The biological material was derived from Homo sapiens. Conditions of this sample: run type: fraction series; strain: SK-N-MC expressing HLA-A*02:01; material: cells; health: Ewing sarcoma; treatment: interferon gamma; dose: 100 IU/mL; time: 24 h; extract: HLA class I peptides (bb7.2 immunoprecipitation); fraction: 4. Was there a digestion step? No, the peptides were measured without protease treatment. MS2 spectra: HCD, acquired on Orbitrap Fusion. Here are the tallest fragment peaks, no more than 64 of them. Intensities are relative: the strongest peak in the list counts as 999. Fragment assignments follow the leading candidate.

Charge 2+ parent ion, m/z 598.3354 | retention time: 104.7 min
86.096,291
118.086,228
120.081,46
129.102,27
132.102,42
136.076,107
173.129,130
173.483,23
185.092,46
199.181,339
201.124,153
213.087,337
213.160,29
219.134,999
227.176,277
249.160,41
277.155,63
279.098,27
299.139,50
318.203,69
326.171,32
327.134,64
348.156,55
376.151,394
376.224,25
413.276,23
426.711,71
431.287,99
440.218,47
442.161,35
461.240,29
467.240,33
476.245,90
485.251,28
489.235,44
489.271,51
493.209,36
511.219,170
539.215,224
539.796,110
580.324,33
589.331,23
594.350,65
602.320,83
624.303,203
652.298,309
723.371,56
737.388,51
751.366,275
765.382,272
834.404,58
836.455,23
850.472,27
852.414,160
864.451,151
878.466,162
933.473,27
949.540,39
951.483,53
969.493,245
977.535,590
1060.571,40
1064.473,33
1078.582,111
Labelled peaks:
118.086: y1 +V
219.134: y2 +T
318.203: y3 +V
431.287: y4 +L
594.350: y5 +Y
969.493: y8 +PDY
227.176: b2 +LL
602.320: b5 +PDY
765.382: b6 +Y
878.466: b7 +L
977.535: b8 +V
1078.582: b9 +T
201.124: y2-H2O
413.276: y4-H2O
951.483: y8-H2O
1060.571: b9-H2O
199.181: a2
737.388: a6
850.472: a7
949.540: a8
589.331: prec-H2O(2+)
185.092: internal PD-CO
213.087: internal PD
213.160: internal LV
249.160: internal YL-CO
277.155: internal YL
279.098: internal DY
299.139: internal YY-CO
326.171: internal LPD
327.134: internal YY
376.151: internal PDY
376.224: internal YLV
440.218: internal YYL
442.161: internal DYY
489.235: internal LPDY
539.215: internal PDYY
652.298: internal PDYYL
751.366: internal PDYYLV
86.096: imm(L/I)
136.076: imm(Y)
Proposed peptides: {"LLPDYYLVTV": "99%"}
Chemical formula: C59H90N10O16; Calculated monoisotopic mass: 1194.6536 Da; Mass error: +2.2 ppm; Share of listed intensity explained: 79%; Protein: Staphylococcal nuclease domain-containing protein 1 (SND1, Q7KZF4); Protein positions: 212-221; Protein's organism: Homo sapiens; Neutral mass: 1194.656 Da